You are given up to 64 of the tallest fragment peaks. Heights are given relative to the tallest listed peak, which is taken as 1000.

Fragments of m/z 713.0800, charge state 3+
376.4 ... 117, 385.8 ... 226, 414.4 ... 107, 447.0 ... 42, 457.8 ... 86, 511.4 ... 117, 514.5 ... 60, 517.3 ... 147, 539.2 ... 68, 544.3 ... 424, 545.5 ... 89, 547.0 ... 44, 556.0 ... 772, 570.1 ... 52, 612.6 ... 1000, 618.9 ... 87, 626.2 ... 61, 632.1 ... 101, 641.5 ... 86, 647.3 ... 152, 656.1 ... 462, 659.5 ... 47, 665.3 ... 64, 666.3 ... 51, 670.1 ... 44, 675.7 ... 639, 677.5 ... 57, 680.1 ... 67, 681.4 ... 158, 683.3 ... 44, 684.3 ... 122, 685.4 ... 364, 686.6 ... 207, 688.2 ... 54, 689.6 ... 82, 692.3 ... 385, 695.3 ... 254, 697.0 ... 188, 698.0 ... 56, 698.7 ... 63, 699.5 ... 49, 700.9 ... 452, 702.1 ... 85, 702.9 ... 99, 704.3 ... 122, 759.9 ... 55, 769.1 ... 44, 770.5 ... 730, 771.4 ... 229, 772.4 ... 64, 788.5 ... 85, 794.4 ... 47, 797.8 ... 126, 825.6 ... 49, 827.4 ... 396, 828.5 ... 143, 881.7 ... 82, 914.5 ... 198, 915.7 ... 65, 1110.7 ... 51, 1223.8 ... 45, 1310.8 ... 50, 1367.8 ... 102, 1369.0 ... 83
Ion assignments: 544.3 (y3 +PAK[TMT6plex]); 770.5 (y5 +PE); 385.8 (y5^2); 827.4 (y6 +G); 414.4 (y6^2); 914.5 (y7 +S); 457.8 (y7^2); 514.5 (y8^2 +L); 517.3 (b3 +[TMT6plex]-SSL); 685.4 (b5 +PA); 1110.7 (b9); 556.0 (b9^2); 1223.8 (b10 +L); 612.6 (b10^2); 1310.8 (b11 +S); 656.1 (b11^2); 1367.8 (b12 +G); 684.3 (b12^2); 797.8 (b14^2 +PE); 881.7 (b16^2 +PA); 511.4 (b8-18^2); 788.5 (b14-18^2); 376.4 (y1 or a2); 545.5 (y3 M+1); 771.4 (y5 M+1); 828.5 (y6 M+1); 915.7 (y7 M+1); 1369.0 (b12 M+1)
Putative peptide: [TMT6plex]-SSLPAPSK[Acetyl]ALSGPEPAK[TMT6plex] [0.99]
Monoisotopic mass: 2136.2196 Da
Precursor error: -0.7 ppm
Bond coverage: 8 of 16
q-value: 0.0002
Source protein: AF4/FMR2 family member 1 (AFF1, P51825)
Order not fixed by the main ion series: S1-L3, P4-A5, P6-A9, P13-E14, P15-A16

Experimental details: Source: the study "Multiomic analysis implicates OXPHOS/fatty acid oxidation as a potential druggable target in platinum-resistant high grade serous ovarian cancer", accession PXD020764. Source organism: Homo sapiens. The sample was digested using trypsin. Mass spectrometer Orbitrap Fusion, fragmentation CID. Fragments were measured at unit resolution, so match them within 0.5 m/z.